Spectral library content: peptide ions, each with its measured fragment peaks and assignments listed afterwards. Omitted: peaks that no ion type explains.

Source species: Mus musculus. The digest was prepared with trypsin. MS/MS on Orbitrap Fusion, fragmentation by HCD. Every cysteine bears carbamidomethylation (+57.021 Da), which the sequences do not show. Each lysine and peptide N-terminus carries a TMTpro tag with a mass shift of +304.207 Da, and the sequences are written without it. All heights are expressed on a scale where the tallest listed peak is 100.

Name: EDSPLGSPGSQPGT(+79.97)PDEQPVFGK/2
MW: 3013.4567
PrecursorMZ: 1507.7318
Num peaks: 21
305.215 21 cleaved tag
434.259 25 b1+
451.321 41 y1+
491.311 19 y2-NH3+
508.343 80 y2+
549.284 88 b2+
636.318 46 b3+
655.409 53 y3+
846.451 43 b5+
851.532 100 y5+
903.475 24 b6+
972.498 27 b7-H2O+
979.594 17 y6+
990.510 75 b7+
1108.632 22 y7+
1320.713 57 y9+
1321.715 62 y9+ iso1
1341.665 25 b11-H2O+
1359.675 45 b11+
1557.828 24 y12-H3PO4+
1558.826 38 y12-H3PO4+ iso1
Probability correct: 0.99

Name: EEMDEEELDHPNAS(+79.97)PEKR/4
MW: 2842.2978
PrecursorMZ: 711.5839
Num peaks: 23
110.071 68 imm(H)
175.119 23 y1+
304.214 30 y2++
417.262 86 y4++
434.257 13 b1+
563.299 27 b2+
592.839 100 y8-H3PO4++
641.828 10 y8++
642.331 11 y8++ iso1
661.372 32 y9-H3PO4++
687.089 27 p-H3PO4++++
687.338 60 p-H3PO4++++ iso1
687.590 49 p-H3PO4++++ iso2
694.342 24 b3+
718.884 20 y10-H3PO4++
775.426 9 y11-H3PO4++
809.365 45 b4+
833.518 10 y4+
938.410 38 b5+
956.909 21 b14-H3PO4++
1067.449 24 b6+
1196.489 23 b7+
1424.607 31 b9+
Probability correct: 0.99